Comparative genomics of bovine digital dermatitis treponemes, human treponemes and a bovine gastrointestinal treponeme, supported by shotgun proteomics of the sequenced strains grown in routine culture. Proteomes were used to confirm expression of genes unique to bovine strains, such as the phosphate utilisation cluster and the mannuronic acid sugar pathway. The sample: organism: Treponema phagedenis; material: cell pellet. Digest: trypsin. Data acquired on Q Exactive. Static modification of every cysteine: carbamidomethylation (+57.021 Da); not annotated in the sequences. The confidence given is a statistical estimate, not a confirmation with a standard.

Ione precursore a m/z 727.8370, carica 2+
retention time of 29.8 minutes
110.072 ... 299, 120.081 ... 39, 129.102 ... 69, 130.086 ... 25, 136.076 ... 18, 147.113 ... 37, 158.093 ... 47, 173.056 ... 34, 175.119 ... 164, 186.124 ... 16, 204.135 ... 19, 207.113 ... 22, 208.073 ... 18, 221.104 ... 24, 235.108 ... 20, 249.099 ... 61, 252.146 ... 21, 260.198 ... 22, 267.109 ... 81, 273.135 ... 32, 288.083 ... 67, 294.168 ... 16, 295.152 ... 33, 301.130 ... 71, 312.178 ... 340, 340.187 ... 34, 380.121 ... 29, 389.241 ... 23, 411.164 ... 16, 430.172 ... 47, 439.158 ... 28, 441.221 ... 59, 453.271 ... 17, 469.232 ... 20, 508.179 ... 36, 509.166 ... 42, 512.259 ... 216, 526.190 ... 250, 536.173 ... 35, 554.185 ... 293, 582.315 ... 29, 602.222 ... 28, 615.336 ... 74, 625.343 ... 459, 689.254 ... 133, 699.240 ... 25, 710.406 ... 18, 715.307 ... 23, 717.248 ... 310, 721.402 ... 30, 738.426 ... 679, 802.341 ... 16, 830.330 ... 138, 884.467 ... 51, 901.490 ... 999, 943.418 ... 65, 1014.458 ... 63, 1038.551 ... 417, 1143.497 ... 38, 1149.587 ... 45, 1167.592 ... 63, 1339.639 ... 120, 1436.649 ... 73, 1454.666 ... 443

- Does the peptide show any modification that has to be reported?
  Nope.

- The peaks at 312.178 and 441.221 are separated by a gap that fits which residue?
  The match is glutamate (E): gap 129.043, residue mass 129.043.

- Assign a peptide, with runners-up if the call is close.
  DGDEHYILAEHR [99%]

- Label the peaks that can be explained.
  H immonium = 110.072, Y immonium = 136.076, y1-NH3 = 158.093, b2 = 173.056, y1 = 175.119, int. EH-H2O = 249.099, int. EH = 267.109, int. HY-CO = 273.135, b3 = 288.083, y2-H2O = 294.168, y2-NH3 = 295.152, int. HY = 301.130, y2 = 312.178, int. EHY = 430.172, int. GDEH = 439.158, y3 = 441.221, y4 = 512.259, a5 = 526.190, b5-H2O = 536.173, b5 = 554.185, y5 = 625.343, a6 = 689.254, b6-H2O = 699.240, b6 = 717.248, y6-NH3 = 721.402, y6 = 738.426, a7 = 802.341, b7 = 830.330, y7-NH3 = 884.467, y7 = 901.490, b8 = 943.418, b9 = 1014.458, y8 = 1038.551, b10 = 1143.497, y9-H2O = 1149.587, y9 = 1167.592, y11 = 1339.639, prec = 1454.666

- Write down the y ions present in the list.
  y1, y2, y3, y4, y5, y6, y7, y8, y9 and y11.

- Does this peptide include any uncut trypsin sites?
  Zero.

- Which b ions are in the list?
  b2, b3, b5, b6, b7, b8, b9 and b10.

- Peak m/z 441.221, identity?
  The signal at m/z 441.221 is annotated y3: the last 3 residues (EHR), charge 1+.